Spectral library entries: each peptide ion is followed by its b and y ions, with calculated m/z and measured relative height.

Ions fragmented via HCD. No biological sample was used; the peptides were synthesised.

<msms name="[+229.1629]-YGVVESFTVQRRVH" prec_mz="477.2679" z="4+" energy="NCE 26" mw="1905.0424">
<mz>156.077 348.207 377.212 393.234 397.741 448.265 450.255 453.249 521.799 549.323 565.315 629.836 648.392 679.370 777.434</mz>
<intensity>20 30 20 10 30 140 270 40 170 940 800 1000 250 180 40</intensity>
<assignment>"y1" "y5^2" "y9^3" "b1" "y6^2" "y7^2" "b2" "y11^3" "y8^2" "b3" "y9^2" "y10^2" "b4" "y11^2" "b5"</assignment>
</msms>

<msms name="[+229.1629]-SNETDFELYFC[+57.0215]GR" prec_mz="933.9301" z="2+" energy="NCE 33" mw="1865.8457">
<mz>175.119 232.140 317.202 392.171 431.245 539.240 560.288 661.335 702.303 776.362 815.387 923.431 944.429 1052.473 1091.498 1165.557 1206.525 1307.573 1328.621 1436.615 1475.689 1550.658 1692.741</mz>
<intensity>280 160 360 140 230 180 390 140 200 1000 420 180 100 530 760 380 90 170 160 60 40 70 40</intensity>
<assignment>"y1" "y2" "b1" "y3" "b2" "y4" "b3" "b4" "y5" "b5" "y6" "b6" "y7" "b7" "y8" "b8" "y9" "y10" "b9" "y11" "b10" "y12" "b12"</assignment>
</msms>

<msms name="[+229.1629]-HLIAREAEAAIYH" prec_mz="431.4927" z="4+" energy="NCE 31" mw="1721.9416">
<mz>156.077 184.118 240.660 252.134 297.202 317.198 319.140 340.877 367.229 383.891 407.570 410.771 432.224 475.293 480.313 503.261 510.811 565.783 574.298 575.333 610.851 622.325 646.370 702.912 784.443 1291.732</mz>
<intensity>1000 100 30 20 20 40 360 30 640 100 60 10 150 60 250 90 100 200 40 490 400 120 480 90 40 10</intensity>
<assignment>"y1" "b1^2" "b2^2" "y4^2" "b3^2" "b6^3" "y2" "b7^3" "b1" "b8^3" "b9^3" "b5^2" "y3" "b6^2" "b2" "y4" "b7^2" "y10^2" "y5" "b8^2" "b9^2" "y11^2" "b10^2" "b11^2" "b12^2" "b10"</assignment>
</msms>

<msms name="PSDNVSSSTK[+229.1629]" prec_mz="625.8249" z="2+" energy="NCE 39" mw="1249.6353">
<mz>185.092 300.119 376.276 414.162 477.323 513.230 564.355 651.387 738.419 837.488 951.531 1066.558</mz>
<intensity>140 160 180 320 160 130 170 340 1000 110 50 40</intensity>
<assignment>"b2" "b3" "y1" "b4" "y2" "b5" "y3" "y4" "y5" "y6" "y7" "y8"</assignment>
</msms>

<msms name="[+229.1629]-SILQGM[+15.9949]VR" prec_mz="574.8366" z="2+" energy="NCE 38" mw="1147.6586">
<mz>175.119 274.187 317.202 430.286 478.244 606.303 671.429 719.387 728.450 832.471 875.486 974.554</mz>
<intensity>1000 350 610 700 20 20 390 30 600 10 60 20</intensity>
<assignment>"y1" "y2" "b1" "b2" "y4" "y5" "b4" "y6" "b5" "y7" "b6" "b7"</assignment>
</msms>

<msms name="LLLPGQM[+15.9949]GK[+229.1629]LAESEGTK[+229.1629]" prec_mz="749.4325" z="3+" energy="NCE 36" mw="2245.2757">
<mz>227.175 340.259 376.276 477.323 534.345 663.387 710.924 739.435 748.939 750.419 812.953 876.982 879.462 905.493 950.499 954.019 1010.561 1063.583</mz>
<intensity>924 38 380 127 544 228 76 418 25 1000 152 89 456 203 342 570 63 165</intensity>
<assignment>"b2" "b3" "y1" "y2" "y3" "y4" "y9^2" "y10^2" "b12^2" "y5" "y11^2" "y12^2" "y6" "y13^2" "y7" "y14^2" "y15^2" "y8"</assignment>
</msms>

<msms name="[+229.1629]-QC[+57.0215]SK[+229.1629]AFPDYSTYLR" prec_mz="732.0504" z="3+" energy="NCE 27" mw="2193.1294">
<mz>175.119 517.297 590.831 696.871 802.409</mz>
<intensity>250 250 750 1000 250</intensity>
<assignment>"y1" "b5^2" "b6^2" "b8^2" "y6"</assignment>
</msms>

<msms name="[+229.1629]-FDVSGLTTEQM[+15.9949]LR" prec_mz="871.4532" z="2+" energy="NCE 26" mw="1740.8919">
<mz>175.119 288.203 377.239 435.238 492.266 563.297 591.334 678.366 692.340 735.387 793.387 848.472 894.435 949.519 1007.519 1050.567 1064.541 1151.573 1179.609 1250.641 1307.668 1365.668 1454.703 1567.787</mz>
<intensity>230 40 270 20 1000 210 350 200 20 90 50 250 120 130 30 60 110 220 210 320 80 120 40 70</intensity>
<assignment>"y1" "y2" "b1" "y3" "b2" "y4" "b3" "b4" "y5" "b5" "y6" "b6" "y7" "b7" "y8" "b8" "y9" "y10" "b9" "y11" "b10" "y12" "b11" "b12"</assignment>
</msms>

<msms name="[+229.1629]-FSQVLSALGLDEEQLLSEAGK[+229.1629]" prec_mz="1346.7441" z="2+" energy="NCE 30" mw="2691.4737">
<mz>376.276 377.239 433.297 464.271 504.334 592.329 633.377 691.398 720.409 804.482 833.493 891.514 946.577 962.551 1074.636 1075.635 1132.656 1203.678 1245.740 1332.721 1360.767 1447.748 1489.810 1560.832 1617.853 1618.853 1730.937 1746.911 1801.974 1859.995 1889.006 1973.079</mz>
<intensity>170 220 360 110 440 360 210 620 560 710 300 490 170 560 240 1000 240 210 300 470 420 320 110 100 530 270 220 70 140 50 170 60</intensity>
<assignment>"y1" "b1" "y2" "b2" "y3" "b3" "y4" "b4" "y5" "b5" "y6" "b6" "y7" "b7" "y8" "b8" "b9" "y9" "b10" "y10" "b11" "y11" "b12" "y12" "y13" "b13" "y14" "b14" "y15" "b15" "y16" "b16"</assignment>
</msms>

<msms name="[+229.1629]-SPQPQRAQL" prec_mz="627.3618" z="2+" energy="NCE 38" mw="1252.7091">
<mz>132.102 260.160 317.202 331.198 356.709 414.255 462.267 469.264 487.299 497.785 542.314 561.815 615.357 639.366 712.410 767.425 840.469 937.521 994.563</mz>
<intensity>20 40 1000 20 10 20 340 40 60 100 950 270 20 20 410 110 50 840 10</intensity>
<assignment>"y1" "y2" "b1" "y3" "y6^2" "b2" "b6^2" "y8^2" "y4" "b7^2" "b3" "b8^2" "y5" "b4" "y6" "b5" "y7" "y8" "b7"</assignment>
</msms>